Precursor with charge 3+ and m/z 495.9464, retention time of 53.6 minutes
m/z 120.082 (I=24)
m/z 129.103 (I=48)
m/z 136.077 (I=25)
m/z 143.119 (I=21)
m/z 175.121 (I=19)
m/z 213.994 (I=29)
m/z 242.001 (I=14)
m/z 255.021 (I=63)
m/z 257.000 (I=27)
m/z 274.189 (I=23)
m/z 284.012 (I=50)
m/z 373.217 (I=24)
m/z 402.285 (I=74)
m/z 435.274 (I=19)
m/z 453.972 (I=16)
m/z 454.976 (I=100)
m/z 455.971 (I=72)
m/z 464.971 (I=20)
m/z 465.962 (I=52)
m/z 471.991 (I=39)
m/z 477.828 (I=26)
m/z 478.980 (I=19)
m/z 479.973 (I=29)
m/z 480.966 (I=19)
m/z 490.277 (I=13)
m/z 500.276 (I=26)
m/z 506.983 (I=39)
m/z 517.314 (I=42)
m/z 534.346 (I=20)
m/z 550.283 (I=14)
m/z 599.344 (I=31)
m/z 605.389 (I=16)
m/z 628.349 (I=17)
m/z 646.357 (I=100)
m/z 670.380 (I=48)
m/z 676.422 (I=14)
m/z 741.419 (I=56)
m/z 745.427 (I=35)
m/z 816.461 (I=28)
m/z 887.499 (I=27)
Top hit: KEELVAAVEDVRK
Confidence in the match: 0.90
PTMs: none
Molecular formula: C64H112N18O22
Theoretical neutral mass: 1484.8199 Da
Mass error: -1.7 ppm
Explained intensity: 41%
Assigned peaks: y5+ at 646.357; y3+ at 402.285; b7+ at 741.419; y1-H2O+ at 129.103; b6+ at 670.380; y4+ at 517.314; y6+ at 745.427; b5+ at 599.344; y7+ at 816.461; y8+ at 887.499; b4+ at 500.276; y6++ at 373.217; y5-H2O+ at 628.349; precursor-NH3+++ at 490.277

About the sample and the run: Organism(s): Homo sapiens. Fragmentation = HCD.